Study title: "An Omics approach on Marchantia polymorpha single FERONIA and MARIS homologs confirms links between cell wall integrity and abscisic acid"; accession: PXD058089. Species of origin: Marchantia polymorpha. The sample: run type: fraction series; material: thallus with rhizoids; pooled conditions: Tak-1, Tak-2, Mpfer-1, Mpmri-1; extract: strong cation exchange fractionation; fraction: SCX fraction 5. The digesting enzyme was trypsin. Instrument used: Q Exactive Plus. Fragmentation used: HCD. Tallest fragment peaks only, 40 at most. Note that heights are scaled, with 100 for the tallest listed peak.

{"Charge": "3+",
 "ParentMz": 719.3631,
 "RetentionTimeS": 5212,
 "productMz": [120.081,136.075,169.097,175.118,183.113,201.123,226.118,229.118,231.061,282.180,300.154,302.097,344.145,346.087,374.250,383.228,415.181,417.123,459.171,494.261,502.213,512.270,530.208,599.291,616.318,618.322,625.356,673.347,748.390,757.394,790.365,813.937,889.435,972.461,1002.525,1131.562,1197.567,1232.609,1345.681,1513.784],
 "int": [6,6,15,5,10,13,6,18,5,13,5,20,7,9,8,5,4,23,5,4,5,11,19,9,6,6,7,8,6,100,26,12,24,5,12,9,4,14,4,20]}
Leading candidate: LDDDAIPALTEIVGDEDKAR
Estimated confidence: 99%
Next best: none in contention
Theoretical neutral mass: 2155.0645 Da
Explained intensity: 89%
Bonds covered: 14 of 19
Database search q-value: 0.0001
Source protein: Nucleolar protein 56 (AXG93_2415s1090, A0A176VUP9)
Species: Marchantia polymorpha
Measured neutral mass: 2155.067 Da
Peak annotations:
ion	m/z
internal PA	169.097
y1	175.118
a2	201.123
b2	229.118
internal DD	231.061
internal AIP	282.180
internal DAI	300.154
internal DDA	302.097
b3	344.145
internal DDD	346.087
y3	374.250
internal PALT	383.228
internal DDAI	415.181
internal DDDA	417.123
b4	459.171
a5	502.213
internal PALTE	512.270
b5	530.208
y5	618.322
internal PALTEI	625.356
y12^2	673.347
y14-18^2	748.390
y14^2	757.394
y7	790.365
y15^2	813.937
y8	889.435
y9	1002.525
y10	1131.562
y11	1232.609
y12	1345.681
y14	1513.784